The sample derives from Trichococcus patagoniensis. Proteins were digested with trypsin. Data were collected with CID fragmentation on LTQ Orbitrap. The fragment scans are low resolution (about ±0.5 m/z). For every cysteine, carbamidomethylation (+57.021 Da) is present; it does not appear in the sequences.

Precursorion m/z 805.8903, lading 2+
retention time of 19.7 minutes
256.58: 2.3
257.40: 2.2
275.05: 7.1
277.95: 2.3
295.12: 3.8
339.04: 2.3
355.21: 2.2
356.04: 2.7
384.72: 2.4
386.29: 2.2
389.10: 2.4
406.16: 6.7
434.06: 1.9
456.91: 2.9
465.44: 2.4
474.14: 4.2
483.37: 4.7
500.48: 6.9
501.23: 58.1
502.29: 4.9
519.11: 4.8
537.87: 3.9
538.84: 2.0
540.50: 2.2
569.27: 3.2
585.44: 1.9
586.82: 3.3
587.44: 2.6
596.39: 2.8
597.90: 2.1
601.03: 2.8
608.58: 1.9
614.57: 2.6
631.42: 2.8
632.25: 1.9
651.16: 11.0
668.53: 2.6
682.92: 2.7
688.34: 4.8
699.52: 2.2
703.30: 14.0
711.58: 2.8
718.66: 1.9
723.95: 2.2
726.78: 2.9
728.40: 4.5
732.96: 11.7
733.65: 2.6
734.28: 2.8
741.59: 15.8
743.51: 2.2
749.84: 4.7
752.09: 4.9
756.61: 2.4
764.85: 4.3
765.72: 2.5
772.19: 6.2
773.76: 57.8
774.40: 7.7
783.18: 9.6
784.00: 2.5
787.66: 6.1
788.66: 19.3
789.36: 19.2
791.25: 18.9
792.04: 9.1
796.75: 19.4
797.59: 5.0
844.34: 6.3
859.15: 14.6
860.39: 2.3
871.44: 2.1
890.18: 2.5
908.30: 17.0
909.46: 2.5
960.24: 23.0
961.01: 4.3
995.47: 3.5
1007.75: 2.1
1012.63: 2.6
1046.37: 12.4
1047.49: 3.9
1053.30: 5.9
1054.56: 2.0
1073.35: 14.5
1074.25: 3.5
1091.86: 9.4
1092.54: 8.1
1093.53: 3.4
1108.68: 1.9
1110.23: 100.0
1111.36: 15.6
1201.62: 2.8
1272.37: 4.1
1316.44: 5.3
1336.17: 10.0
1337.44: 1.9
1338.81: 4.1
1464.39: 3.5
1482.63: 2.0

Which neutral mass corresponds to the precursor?
First m/z − 1.00728, then × 2: 1609.766 Da.

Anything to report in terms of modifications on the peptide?
Yes. What should be reported: oxidation on M2.

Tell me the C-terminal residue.
Lysine, i.e. K.

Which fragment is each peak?
y2 +QK = 275.05, y4 +PE = 501.23, y6 +SD = 703.30, y8 +GV = 859.15, y9 +T = 960.24, y10 +L = 1073.35, y11 +K = 1201.62, y12 +D = 1316.44, b2 +FM[+15.9949] = 295.12, b5 +DKL = 651.16, b6 +T = 752.09, b8 +GV = 908.30, b9 +S = 995.47, b10 +D = 1110.23, b13 +PEQ = 1464.39, b6-H2O = 734.28, b7-H2O = 791.25, b10-H2O = 1092.54, precursor-H2O^2 = 796.75, y4 isotope = 502.29, b8 isotope = 909.46, y10 isotope = 1074.25, b10-H2O isotope = 1093.53, b10 isotope = 1111.36

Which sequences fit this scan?
FM[+15.9949]DKLTGVSDPEQK
Match probability: 99%
Not ruled out: none found